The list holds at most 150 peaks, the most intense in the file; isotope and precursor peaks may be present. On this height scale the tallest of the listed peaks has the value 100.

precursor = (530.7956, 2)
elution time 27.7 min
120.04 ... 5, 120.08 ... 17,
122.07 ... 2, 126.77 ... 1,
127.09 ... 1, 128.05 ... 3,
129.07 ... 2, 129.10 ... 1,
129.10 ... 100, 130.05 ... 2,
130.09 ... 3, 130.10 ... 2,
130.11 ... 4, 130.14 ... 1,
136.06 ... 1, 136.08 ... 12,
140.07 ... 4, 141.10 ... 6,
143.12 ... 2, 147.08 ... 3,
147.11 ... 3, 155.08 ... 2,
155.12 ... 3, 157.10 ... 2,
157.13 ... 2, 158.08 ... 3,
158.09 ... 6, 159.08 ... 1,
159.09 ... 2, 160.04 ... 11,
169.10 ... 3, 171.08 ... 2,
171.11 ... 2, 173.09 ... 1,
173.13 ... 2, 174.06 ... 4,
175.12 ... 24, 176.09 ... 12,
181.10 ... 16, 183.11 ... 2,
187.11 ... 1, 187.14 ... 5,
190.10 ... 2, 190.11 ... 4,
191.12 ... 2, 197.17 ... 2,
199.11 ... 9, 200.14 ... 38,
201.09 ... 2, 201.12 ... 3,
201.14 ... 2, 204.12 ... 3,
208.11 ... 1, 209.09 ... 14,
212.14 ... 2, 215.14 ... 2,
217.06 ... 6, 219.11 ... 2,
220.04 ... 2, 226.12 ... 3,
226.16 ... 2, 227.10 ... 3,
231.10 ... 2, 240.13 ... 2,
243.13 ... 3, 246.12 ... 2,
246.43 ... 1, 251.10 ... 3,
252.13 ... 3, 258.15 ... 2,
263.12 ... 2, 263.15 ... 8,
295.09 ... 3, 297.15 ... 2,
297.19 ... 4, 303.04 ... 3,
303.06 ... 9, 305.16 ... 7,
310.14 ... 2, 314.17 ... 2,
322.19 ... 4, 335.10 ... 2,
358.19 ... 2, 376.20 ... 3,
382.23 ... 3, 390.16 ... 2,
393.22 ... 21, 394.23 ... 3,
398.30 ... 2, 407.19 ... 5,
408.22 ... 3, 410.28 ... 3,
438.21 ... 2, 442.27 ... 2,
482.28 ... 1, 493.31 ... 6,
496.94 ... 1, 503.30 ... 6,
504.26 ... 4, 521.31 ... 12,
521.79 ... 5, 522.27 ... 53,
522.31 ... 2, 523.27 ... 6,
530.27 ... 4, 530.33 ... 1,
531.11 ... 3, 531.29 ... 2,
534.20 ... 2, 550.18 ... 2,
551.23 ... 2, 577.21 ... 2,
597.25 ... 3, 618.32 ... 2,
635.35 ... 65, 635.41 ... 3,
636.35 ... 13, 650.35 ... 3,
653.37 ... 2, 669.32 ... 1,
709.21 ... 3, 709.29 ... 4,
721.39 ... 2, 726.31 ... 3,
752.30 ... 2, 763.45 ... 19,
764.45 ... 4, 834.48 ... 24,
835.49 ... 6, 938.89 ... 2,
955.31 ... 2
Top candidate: EPAKIEAFR, probability 0.99
Modified residues: none
Theoretical neutral mass: 1059.5713 Da
Mass error: +5.0 ppm
Intensity explained: 53%
Cleavages seen: 7 of 8
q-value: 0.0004
Protein: Phosphoglycerate kinase 1 (PGK1, P00558)
Protein's organism: Homo sapiens
Residues the ladder does not order: E1-P2
Peaks accounted for: 120.08 imm. F; 141.10 int(PA-CO); 158.09 y1-NH3; 169.10 int(PA); 173.09 int(EA-CO); 175.12 y1; 191.12 int(AF-CO); 199.11 a2; 200.14 int(AK); 201.09 int(EA); 201.14 int(AK) iso1; 209.09 b2-H2O; 215.14 int(IE-CO); 219.11 int(AF); 227.10 b2; 243.13 int(IE); 297.19 int(PAK); 305.16 y2-NH3; 314.17 int(IEA); 322.19 y2; 376.20 y3-NH3; 382.23 y6++; 393.22 y3; 394.23 y3 iso1; 408.22 b4-H2O; 410.28 int(PAKI); 442.27 int(AKIE); 504.26 y4-H2O; 521.31 b5-H2O; 521.79 precursor-H2O++; 522.27 y4; 522.31 b5-H2O iso1; 523.27 y4 iso1; 618.32 y5-NH3; 635.35 y5; 636.35 y5 iso1; 650.35 b6-H2O; 721.39 b7-H2O; 763.45 y6; 764.45 y6 iso1; 834.48 y7; 835.49 y7 iso1

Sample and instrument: This one is from Homo sapiens. The sample: material: organoid conditioned medium; treatment: forskolin; dose: 10 µM; time: 24 h secretion after 5 days differentiation; extract: 10 kDa filtrate, endogenous peptides. Digestion protease: trypsin. For these measurements the instrument was Q Exactive HF and fragmentation was done by HCD.